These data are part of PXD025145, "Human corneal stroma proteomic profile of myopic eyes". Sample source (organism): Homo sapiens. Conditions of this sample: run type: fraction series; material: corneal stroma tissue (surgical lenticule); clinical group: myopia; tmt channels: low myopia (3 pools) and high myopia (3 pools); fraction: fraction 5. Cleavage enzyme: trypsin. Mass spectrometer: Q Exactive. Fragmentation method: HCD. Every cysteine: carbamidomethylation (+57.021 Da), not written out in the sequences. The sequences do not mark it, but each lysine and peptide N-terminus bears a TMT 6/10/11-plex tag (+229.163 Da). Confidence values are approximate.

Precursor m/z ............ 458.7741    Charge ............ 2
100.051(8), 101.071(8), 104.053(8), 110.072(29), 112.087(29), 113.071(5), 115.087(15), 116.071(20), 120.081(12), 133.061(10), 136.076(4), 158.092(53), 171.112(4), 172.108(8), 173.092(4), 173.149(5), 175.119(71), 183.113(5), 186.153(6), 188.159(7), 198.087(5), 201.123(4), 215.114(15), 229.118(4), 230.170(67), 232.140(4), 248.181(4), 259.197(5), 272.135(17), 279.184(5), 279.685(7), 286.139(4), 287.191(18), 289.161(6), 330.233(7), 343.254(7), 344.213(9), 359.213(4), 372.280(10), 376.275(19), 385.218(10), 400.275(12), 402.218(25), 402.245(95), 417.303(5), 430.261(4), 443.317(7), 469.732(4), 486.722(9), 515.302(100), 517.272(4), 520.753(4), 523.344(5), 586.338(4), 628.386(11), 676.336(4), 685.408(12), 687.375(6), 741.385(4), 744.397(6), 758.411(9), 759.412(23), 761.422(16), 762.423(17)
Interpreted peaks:
175.119,y1
232.140,y2
289.161,y3
402.245,y4
517.272,y5
287.191,b1
400.275,b2
515.302,b3
628.386,b4
685.408,b5
158.092,y1-17
215.114,y2-17
272.135,y3-17
385.218,y4-17
259.197,a1
372.280,a2
171.112,int LG
201.123,int LD-28
229.118,int LD
286.139,int DLG
112.087,Imm-R-17
230.170,whole tag
Rank 1: GLDLGGR (confidence 99%)
Mods: only the fixed ones
Formula: C36[13C]4H70N11[15N]O12
Monoisotopic mass: 915.5341 Da
Mass error: -0.5 ppm
Intensity explained: 60%
Species: Homo sapiens
Measured neutral mass: 915.534 Da
Residues the ladder does not order: none